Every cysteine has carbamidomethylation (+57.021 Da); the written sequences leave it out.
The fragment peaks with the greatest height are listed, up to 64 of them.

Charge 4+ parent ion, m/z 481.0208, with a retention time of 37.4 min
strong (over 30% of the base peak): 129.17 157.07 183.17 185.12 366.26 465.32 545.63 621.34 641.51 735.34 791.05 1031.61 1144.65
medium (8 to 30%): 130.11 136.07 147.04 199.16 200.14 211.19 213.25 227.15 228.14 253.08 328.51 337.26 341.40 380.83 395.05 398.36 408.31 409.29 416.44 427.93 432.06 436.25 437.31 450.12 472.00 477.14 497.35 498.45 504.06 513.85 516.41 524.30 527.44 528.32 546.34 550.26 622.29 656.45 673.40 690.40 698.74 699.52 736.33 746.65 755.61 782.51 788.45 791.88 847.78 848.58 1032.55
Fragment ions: 147.04 is y1 | 673.40 is y5 | 337.26 is y5(2+) | 788.45 is y6 | 1031.61 is y8 | 516.41 is y8(2+) | 1144.65 is y9 | 641.51 is y10(2+) | 755.61 is y12(2+) | 791.05 is y13(2+) | 847.78 is y14(2+) | 341.40 is b3 | 129.17 is y1-H2O | 656.45 is y5-NH3 | 211.19 is b2-NH3 | 1032.55 is y8 13C
Call: KVLAIDHLNEDQLREK - firm
PTMs: none
Molecular formula: C83H141N25O27
Cleavages seen: 9 of 15
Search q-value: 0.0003
Source protein: Troponin T, cardiac muscle (TNNT2, P45379)
Residues: 227-242
Protein's organism: Homo sapiens

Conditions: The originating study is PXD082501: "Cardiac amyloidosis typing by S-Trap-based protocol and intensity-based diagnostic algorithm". The sample under study is from Homo sapiens. Experimental condition: material: endomyocardial biopsy, amyloid-rich microdissected area; clinical group: cardiac amyloidosis; extract: S-Trap tryptic digest. Digestion of the proteins employed trypsin. Spectra from Orbitrap Fusion, fragmentation method HCD. Low-resolution MS/MS; allow 0.5 m/z on fragment masses.